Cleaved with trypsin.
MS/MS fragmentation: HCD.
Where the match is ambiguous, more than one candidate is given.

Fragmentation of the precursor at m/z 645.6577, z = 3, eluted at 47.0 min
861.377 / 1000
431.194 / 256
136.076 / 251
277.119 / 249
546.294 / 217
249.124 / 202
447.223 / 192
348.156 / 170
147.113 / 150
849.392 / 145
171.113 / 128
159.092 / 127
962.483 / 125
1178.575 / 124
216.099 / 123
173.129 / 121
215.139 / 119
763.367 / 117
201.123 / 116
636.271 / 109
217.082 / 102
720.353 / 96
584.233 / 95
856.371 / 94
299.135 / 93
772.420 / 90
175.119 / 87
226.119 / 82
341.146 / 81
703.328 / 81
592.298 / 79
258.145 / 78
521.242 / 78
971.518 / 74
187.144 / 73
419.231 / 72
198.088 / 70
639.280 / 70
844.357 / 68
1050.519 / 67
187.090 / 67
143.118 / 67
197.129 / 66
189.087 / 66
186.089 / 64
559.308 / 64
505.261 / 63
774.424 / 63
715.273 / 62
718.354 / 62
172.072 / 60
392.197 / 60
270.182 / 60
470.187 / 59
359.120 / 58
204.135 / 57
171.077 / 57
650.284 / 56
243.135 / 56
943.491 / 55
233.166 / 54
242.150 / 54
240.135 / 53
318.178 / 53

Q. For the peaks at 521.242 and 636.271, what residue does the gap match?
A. Delta = 115.029; match: aspartate (D) (residue mass 115.027).

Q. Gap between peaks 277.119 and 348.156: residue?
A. The distance between the peaks is 71.037, which fits the residue mass of alanine (A), 71.037.

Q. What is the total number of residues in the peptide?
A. Its length is 17 residues.

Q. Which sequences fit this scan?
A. FEAVVVTNTIPQDENMK (0.99)

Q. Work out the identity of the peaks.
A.
| m/z | ion |
|---|---|
| 147.11 | y1 |
| 249.12 | a2 |
| 270.18 | internal AVV |
| 277.12 | b2 |
| 341.15 | internal PQD |
| 348.16 | b3 |
| 359.12 | internal DEN |
| 392.20 | y3 |
| 419.23 | a4 |
| 431.19 | y7++ |
| 447.22 | b4 |
| 470.19 | internal PQDE |
| 521.24 | y4 |
| 546.29 | b5 |
| 584.23 | internal PQDEN |
| 636.27 | y5 |
| 715.27 | internal PQDENM |
| 844.36 | y7-NH3 |
| 861.38 | y7 |
| 943.49 | b9-H2O |
Likely also present: IGASSLLDDC[+57.0215]LK/2 at m/z 646.33, with b2 171.11, b3 242.15, y5 650.28, y6 763.37, y9 1050.52, y11 1178.58